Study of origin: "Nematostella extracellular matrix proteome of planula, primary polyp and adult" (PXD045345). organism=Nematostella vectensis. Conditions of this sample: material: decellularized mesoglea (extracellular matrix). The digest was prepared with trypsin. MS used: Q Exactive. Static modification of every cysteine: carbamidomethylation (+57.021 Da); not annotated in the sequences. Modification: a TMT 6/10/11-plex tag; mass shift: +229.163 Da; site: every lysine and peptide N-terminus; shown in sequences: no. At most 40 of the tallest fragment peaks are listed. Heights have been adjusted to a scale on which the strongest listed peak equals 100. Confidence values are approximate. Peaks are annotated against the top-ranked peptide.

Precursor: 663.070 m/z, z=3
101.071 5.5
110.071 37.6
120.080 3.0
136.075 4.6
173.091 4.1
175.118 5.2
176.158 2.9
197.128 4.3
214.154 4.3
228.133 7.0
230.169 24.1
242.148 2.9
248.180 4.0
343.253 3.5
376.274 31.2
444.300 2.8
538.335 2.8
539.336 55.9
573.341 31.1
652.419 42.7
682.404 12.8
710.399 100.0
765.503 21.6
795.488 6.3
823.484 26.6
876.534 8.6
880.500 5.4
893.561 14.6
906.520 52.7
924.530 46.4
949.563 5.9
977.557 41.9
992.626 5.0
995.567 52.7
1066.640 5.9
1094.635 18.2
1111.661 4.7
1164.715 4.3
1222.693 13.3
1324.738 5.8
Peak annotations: {"101.071": "Imm-Q", "110.071": "Imm-H", "136.075": "Imm-Y", "173.091": "int TA", "214.154": "int QI-28", "228.133": "int VQ", "230.169": "whole tag", "242.148": "int QI", "343.253": "b_1", "376.274": "y_1", "444.300": "b_2", "539.336": "y_2", "573.341": "b_3", "652.419": "y_3", "682.404": "a_4", "710.399": "b_4", "765.503": "y_4", "795.488": "a_5", "823.484": "b_5", "876.534": "y_5-17", "893.561": "y_5", "906.520": "b_6-18", "924.530": "b_6", "977.557": "b_7-18", "992.626": "y_6", "995.567": "b_7", "1066.640": "a_8", "1094.635": "b_8", "1164.715": "y_8", "1222.693": "b_9"}
Peptide: LTEHITAVQIIYK, 99%
PTMs: only the fixed ones
Molecular formula: C87[13C]8H157N19[15N]2O24
Monoisotopic mass: 1986.1919 Da
Share of listed intensity explained: 94%
Cleavages seen: 12 of 12
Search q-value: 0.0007
Species: Nematostella vectensis